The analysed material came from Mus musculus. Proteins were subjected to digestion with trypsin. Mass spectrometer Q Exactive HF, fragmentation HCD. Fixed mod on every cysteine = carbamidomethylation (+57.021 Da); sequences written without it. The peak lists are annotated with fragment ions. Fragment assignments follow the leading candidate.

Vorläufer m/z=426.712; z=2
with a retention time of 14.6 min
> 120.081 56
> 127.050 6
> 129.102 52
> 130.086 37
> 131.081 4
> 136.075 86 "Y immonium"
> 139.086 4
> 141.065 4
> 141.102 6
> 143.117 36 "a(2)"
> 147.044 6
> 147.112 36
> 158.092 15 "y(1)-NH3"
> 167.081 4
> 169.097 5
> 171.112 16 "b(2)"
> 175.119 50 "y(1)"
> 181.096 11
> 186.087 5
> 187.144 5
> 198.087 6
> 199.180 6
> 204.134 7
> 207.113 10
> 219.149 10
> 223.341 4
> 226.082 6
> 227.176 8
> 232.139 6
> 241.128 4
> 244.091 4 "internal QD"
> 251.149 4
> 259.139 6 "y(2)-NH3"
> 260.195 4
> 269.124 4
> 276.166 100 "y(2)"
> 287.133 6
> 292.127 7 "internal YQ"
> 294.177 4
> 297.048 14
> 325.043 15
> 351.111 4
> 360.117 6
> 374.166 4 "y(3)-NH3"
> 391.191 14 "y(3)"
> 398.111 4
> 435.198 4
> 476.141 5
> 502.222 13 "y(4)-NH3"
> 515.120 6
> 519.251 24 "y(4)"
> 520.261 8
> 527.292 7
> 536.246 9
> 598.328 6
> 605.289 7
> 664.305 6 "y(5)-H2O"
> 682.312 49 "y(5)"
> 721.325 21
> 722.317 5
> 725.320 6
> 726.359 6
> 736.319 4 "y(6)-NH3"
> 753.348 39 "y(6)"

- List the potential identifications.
  1. VAYQDTR - 99%